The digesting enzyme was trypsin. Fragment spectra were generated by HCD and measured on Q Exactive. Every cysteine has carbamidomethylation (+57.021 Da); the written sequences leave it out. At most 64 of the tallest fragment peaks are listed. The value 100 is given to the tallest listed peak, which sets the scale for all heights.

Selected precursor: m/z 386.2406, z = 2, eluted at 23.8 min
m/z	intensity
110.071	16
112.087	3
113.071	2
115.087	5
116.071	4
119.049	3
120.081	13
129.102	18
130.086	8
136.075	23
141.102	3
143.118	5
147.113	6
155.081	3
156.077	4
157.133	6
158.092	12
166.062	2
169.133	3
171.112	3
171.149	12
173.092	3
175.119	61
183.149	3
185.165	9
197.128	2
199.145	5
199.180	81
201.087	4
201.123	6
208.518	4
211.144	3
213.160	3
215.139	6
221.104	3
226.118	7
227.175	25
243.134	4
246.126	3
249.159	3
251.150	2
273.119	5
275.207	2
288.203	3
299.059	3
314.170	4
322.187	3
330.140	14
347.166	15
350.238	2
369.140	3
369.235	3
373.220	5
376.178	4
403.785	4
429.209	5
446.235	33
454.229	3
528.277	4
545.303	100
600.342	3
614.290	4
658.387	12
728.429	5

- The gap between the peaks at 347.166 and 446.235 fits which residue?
  They sit 99.069 apart, and that matches valine (V) (residue mass 99.068).

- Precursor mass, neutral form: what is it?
  From (m/z − 1.00728) × 2 we get 770.467 Da.

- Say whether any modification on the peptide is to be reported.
  No, nothing to report.

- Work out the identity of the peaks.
  112.087 immonium R-NH3, 158.092 y1-NH3, 171.149 internal-VV-CO, 175.119 y1, 185.165 internal-IV-CO, 199.145 internal-VV, 199.180 a2, 213.160 internal-IV, 227.175 b2, 273.119 y2-NH3, 330.140 y3-NH3, 347.166 y3, 429.209 y4-NH3, 446.235 y4, 528.277 y5-NH3, 545.303 y5, 658.387 y6

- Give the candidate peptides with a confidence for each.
  1) LIVVGDR (high, 98%)

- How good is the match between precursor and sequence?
  Taking 386.2398 as the calculated m/z, the error equals +2.1 ppm.

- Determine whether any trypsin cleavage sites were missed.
  No, none.